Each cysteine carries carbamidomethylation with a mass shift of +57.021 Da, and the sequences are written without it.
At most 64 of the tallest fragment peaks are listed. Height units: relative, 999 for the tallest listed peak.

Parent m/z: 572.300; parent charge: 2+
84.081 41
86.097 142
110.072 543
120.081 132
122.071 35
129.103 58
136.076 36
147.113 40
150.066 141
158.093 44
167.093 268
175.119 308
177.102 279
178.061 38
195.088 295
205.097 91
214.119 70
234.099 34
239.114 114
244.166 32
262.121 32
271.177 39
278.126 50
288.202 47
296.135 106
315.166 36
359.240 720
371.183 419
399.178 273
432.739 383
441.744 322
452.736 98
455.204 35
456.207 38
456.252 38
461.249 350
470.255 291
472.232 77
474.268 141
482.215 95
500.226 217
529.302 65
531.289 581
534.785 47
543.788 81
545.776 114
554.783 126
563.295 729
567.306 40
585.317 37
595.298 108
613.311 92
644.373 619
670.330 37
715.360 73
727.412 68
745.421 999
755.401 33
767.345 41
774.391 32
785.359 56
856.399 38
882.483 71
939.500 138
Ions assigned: 86.10 (imm L/I), 110.07 (imm H), 158.09 (y1-NH3), 175.12 (y1), 315.17 (b3), 529.30 (b5), 534.79 (y9-H2O²⁺), 543.79 (y9²⁺), 563.30 (precursor-H2O²⁺)
Ranking:
1. GRTTLSEHSR, more likely than not, 70%

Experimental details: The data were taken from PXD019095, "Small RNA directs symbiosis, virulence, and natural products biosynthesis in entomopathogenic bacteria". The sample was prepared from Photorhabdus laumondii. Proteins were proteolysed with trypsin. MS instrument: Q Exactive.